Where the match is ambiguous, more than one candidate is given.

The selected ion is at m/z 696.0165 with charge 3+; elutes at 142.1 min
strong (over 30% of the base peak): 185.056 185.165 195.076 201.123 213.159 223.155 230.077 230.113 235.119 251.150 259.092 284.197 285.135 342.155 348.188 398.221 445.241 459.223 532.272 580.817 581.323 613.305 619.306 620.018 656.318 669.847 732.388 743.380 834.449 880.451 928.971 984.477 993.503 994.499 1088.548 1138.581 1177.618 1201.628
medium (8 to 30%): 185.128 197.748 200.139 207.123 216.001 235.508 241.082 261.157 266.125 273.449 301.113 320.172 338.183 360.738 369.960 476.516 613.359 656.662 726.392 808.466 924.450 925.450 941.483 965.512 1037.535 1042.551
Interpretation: TQEEIFHIFNTLHQSNK
How sure: high, 99%
Modified residues: none
Chemical formula: C93H140N26O29
Calculated mass: 2085.0280 Da
Mass error: -0.1 ppm
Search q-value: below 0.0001
Order not shown by the fragments: T1-Q2, E3-I5, N10-T11, H13-Q14, N16-K17
Identified fragments: b2 (230.113) | y2 (261.157) | y3 (348.188) | int. IFH (398.221) | y4-NH3 (459.223) | y5 (613.305) | y11^2 (669.847) | y6 (726.392) | y12^2 (743.380) | y8-NH3 (924.450) | y8-NH3 M+1 (925.450) | y15^2 (928.971) | y8 (941.483) | y16-NH3^2 (984.477) | y9 (1088.548) | y10 (1201.628)

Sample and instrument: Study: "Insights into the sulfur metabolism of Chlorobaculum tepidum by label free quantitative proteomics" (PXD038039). Sampled organism(s): Chlorobaculum tepidum TLS. Experimental condition: material: whole cell lysate; time: 40 hours post incubation. The digest was prepared with trypsin. Precursors were fragmented using HCD.